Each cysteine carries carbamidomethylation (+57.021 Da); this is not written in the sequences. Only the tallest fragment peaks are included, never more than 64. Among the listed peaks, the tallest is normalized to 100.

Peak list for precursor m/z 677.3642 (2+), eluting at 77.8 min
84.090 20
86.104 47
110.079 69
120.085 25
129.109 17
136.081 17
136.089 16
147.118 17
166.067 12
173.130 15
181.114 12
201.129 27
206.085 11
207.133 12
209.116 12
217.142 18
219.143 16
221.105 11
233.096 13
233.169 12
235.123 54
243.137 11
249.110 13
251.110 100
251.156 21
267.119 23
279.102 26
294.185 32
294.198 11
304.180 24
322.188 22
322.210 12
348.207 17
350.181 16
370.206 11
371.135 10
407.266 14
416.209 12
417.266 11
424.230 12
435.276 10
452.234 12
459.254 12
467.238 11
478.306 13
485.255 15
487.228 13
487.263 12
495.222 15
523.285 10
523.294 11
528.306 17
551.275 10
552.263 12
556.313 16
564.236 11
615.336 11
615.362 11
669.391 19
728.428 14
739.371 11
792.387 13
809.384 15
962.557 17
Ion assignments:
mz,ion
147.118,y1+ +K
294.185,y2+ +F
407.266,y3+ +I
478.306,y4+ +A
615.362,y5+ +H
728.428,y6+ +I
962.557,y8+ +PH
279.102,b2+ +DY
739.371,b6+
370.206,b6++
251.110,a2+
322.188,IHA internal
348.207,LPH internal
435.276,IHAI internal
459.254,HIHA internal
669.391,PHIHAI internal
Likeliest peptide: DYLPHIHAIFK, near certain, 99%
Elemental formula: C66H96N16O15
Monoisotopic mass: 1352.7241 Da
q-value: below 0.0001
Residues whose order the peaks leave open: D1-Y2, P4-H5

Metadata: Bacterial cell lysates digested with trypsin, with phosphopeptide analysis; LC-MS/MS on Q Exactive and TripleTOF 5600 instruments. Sample details: organism: Helicobacter pylori. Proteolytic enzyme: trypsin.